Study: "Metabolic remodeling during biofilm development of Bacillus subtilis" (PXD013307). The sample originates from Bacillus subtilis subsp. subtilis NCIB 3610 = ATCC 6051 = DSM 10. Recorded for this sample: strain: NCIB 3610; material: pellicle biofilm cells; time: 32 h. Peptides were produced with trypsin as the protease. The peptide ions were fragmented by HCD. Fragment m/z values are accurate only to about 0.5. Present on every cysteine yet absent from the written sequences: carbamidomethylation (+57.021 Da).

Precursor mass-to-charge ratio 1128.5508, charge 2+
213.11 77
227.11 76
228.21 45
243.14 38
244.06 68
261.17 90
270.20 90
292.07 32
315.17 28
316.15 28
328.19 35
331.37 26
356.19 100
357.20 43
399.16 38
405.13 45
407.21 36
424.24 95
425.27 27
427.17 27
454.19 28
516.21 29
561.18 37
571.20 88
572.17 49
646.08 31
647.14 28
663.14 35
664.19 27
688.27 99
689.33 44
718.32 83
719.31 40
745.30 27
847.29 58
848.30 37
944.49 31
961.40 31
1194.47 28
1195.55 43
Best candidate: VIGYQDTVADSFIEFFYNK, probability 99%
Formula: C107H150N22O32 | Precursor mass error: +3.7 ppm | Matched intensity: 41% | Bond coverage: 9 of 18 | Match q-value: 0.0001 | From protein: Immunity protein YobK (yobK, O34596) | Position in protein: 118-136 | Species: Bacillus subtilis | Measured neutral mass: 2255.087 Da
What each peak is: 424.24 -> y3 | 270.20 -> b3 | 261.17 -> y2 | 571.20 -> y4 | 718.32 -> y5 | 213.11 -> b2 | 847.29 -> y6 | 719.31 -> y5 iso1 | 243.14 -> y2-H2O | 848.30 -> y6 iso1 | 561.18 -> b5 | 1194.47 -> y9 | 425.27 -> y3 iso1